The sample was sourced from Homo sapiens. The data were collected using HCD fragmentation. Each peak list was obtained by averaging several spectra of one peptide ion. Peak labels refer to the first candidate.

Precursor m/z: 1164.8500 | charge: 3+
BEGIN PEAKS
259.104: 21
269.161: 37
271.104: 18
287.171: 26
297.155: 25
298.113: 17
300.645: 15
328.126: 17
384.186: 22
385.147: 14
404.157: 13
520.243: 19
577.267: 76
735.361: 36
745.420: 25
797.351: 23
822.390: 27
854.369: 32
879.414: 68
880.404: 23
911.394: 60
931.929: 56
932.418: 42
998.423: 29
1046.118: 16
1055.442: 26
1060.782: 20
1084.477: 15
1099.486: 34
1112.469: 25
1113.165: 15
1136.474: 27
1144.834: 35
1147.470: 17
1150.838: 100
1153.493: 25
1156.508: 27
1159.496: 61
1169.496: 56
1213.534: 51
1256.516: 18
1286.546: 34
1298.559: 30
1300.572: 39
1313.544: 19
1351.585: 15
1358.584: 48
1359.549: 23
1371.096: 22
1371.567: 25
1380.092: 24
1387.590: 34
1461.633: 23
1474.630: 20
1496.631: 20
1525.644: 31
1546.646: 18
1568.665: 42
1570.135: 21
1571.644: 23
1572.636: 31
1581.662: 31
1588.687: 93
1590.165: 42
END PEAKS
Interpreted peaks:
ion	m/z
y9	735.361
y10 +S	822.390
y11 +G	879.414
y13 +GY	1099.486
y14 +G	1156.508
y15 +G	1213.534
y16 +S	1300.572
y17 +S	1387.590
y18 +S	1474.630
y20 +GG	1588.687
y20-NH3	1571.644
b4-H2O	297.155
b5-H2O	384.186
b16-H2O	1298.559
b34-NH3 2+	1371.096
int(SGGG)	259.104
y11 13C	880.404
y20-NH3 13C	1572.636
Best candidate: GGSISGGGYGSGGGKHSSGGGSRGGSSSGGGYGSGGGGSSSVK (fairly high, 90%)
Mods: none
Elemental formula: C136H214N50O59
Calculated mass: 3491.5282 Da
Share of listed intensity explained: 31%
Species: Homo sapiens
Order not shown by the fragments: G1-R23, G31-Y32, G35-K43